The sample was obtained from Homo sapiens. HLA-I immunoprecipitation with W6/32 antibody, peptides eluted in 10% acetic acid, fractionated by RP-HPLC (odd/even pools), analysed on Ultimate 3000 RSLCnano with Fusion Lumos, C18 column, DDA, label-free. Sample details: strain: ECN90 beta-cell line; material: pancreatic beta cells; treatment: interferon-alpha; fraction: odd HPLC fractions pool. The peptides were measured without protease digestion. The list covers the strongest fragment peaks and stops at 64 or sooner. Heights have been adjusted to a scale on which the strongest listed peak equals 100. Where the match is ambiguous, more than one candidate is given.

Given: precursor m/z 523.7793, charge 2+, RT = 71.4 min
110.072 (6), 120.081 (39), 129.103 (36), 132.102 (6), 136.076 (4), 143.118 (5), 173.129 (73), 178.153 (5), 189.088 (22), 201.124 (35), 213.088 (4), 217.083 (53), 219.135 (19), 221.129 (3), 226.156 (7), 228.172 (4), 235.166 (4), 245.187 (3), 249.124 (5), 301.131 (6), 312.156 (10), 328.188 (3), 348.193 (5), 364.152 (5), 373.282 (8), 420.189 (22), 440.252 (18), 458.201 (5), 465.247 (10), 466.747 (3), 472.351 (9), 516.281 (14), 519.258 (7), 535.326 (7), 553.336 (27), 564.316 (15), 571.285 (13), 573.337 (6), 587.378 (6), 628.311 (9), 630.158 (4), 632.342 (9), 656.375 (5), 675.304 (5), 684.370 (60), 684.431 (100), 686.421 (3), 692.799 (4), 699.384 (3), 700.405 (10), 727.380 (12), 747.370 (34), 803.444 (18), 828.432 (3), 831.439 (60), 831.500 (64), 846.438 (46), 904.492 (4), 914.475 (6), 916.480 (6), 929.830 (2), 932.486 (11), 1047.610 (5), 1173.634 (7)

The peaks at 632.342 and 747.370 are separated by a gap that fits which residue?
The two peaks differ by 115.028; this matches aspartate (D), residue mass 115.027.

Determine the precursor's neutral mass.
Mass (neutral) 1045.544 Da, computed as (m/z − 1.00728) × 2.

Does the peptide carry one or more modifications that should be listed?
No.

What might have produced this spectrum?
- SLVDLVHYT, 99%

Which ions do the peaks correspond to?
y3+ = 420.189, y4+ = 519.258, y5+ = 632.342, y6+ = 747.370, y7+ = 846.438, b2+ = 201.124, y7-H2O+ = 828.432, a2+ = 173.129, internal-LVD = 328.188, internal-DLVH = 465.247, Imm-H = 110.072, Imm-Y = 136.076

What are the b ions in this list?
b2.

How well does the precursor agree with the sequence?
Expected m/z 523.7795; deviation -0.3 ppm.